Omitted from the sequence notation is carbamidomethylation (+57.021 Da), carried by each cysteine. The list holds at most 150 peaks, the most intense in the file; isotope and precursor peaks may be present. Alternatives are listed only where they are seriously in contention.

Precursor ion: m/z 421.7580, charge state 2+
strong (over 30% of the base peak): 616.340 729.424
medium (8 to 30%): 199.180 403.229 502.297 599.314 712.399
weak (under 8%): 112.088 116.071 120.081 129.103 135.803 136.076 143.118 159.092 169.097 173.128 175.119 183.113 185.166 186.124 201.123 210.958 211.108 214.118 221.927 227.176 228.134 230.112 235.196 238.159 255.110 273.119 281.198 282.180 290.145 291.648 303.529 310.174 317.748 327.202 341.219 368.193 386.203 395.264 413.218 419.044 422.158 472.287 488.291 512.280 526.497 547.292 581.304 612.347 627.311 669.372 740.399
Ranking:
- ILNVLDR (almost certain, 99%)
Mods: none
Monoisotopic mass: 841.5022 Da
Mass error: -0.8 ppm
Share of listed intensity explained: 92%
Backbone bonds with an ion: 6 of 6
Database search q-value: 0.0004
Protein match: Flagellar associated protein (CHLRE_02g081050v5, A0A2K3E0J7)
Species: Chlamydomonas reinhardtii
Observed mass: 841.501 Da
Residues the ladder does not order: none
Interpreted peaks:
112.088,immonium R-17
175.119,y1
186.124,int(NV-28)
199.180,a2
214.118,int(NV)
227.176,b2
228.134,int(LN)
273.119,y2-17
290.145,y2
327.202,int(LNV)
341.219,b3
386.203,y3-17
403.229,y3
502.297,y4
599.314,y5-17
616.340,y5
712.399,y6-17
729.424,y6

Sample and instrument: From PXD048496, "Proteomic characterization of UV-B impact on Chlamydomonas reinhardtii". Sample: Chlamydomonas reinhardtii. Conditions of this sample: material: cells, membrane-enriched pellet; treatment: control (UV-B blocked); time: 16 h; medium: High Salt Medium. Digestion enzyme: trypsin. The mass spectrometer used for acquisition was Q Exactive HF.